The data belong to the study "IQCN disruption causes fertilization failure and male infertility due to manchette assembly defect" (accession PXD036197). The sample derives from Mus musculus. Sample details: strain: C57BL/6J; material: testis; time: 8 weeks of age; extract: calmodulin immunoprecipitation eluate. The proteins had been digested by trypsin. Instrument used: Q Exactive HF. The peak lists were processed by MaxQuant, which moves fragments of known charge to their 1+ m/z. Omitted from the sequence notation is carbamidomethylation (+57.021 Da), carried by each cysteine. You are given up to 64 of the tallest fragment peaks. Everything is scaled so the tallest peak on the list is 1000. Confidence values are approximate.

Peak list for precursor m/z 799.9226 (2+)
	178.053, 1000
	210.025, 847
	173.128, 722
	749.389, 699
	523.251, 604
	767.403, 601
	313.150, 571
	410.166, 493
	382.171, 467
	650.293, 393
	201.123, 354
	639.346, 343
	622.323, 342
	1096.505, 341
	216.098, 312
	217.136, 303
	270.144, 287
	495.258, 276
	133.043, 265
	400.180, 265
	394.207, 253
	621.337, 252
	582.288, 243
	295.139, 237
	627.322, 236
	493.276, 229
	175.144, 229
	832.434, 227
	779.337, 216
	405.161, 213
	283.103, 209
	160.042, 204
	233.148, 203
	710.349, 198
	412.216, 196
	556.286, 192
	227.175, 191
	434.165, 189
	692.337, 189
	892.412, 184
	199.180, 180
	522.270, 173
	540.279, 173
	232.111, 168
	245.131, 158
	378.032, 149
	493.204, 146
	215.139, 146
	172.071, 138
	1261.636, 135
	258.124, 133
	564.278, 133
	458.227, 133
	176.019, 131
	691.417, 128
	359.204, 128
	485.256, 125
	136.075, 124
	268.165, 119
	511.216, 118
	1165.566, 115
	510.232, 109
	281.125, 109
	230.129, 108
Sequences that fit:
  QSGPGLVQPSQSLSIT: high, 90%
Modifications: none | Elemental formula: C68H115N19O25 | Cleavages seen: 5 of 15 | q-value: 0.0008 | Termini: one end was not made by the enzyme | Order not shown by the fragments: Q1-S2, G3-L6, P9-S14, I15-T16
Assignments:
* 233.148 = y2
* 832.434 = y8
* 216.098 = b2
* 540.279 = b6
* 639.346 = b7
* 767.403 = b8
* 215.139 = y2-18
* 410.166 = b5-17
* 522.270 = b6-18
* 523.251 = b6-17
* 621.337 = b7-18
* 622.323 = b7-17
* 749.389 = b8-18
* 1261.636 = b13-18
* 268.165 = int. PGL
* 295.139 = int. QPS-18
* 313.150 = int. QPS
* 400.180 = int. PSQS
* 412.216 = int. VQPS